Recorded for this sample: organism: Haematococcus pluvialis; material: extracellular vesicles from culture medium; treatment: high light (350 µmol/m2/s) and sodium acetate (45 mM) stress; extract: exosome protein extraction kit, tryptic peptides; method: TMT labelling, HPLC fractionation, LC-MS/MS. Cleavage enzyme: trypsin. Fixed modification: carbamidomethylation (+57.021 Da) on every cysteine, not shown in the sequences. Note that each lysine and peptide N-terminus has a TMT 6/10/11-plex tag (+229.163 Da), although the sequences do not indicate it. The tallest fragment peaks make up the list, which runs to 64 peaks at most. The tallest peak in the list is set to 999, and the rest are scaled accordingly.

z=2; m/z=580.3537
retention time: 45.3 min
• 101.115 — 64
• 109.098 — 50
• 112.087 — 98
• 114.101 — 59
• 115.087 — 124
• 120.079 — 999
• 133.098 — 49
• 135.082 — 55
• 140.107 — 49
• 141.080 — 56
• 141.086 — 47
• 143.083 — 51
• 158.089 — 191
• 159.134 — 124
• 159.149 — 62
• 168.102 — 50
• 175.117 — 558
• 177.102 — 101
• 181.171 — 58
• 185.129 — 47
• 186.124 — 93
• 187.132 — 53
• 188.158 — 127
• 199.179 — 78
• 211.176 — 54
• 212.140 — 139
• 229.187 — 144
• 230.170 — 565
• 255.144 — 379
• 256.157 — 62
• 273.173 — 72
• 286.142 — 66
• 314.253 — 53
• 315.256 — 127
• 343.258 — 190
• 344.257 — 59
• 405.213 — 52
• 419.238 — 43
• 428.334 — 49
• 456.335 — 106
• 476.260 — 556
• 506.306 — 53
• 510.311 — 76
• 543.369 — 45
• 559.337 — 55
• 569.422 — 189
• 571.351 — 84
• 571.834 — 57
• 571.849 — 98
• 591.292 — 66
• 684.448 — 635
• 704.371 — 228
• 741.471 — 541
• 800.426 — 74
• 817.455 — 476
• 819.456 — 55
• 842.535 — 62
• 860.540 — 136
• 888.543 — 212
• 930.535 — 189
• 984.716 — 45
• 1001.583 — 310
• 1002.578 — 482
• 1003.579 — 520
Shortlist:
- ILIDGFPR 50%
- IIIDGFPR 50%
Assigned peaks (top candidate): 175.117 is y1, 419.238 is y3, 476.260 is y4, 591.292 is y5, 704.371 is y6, 817.455 is y7, 343.258 is b1, 456.335 is b2, 569.422 is b3, 684.448 is b4, 741.471 is b5, 888.543 is b6, 255.144 is y2-NH3, 800.426 is y7-NH3, 315.256 is a1, 860.540 is a6, 571.351 is prec-H2O 2+, 571.849 is prec-NH3 2+, 286.142 is int IDG, 112.087 is immonium R-NH3, 120.079 is immonium F, 230.170 is cleaved tag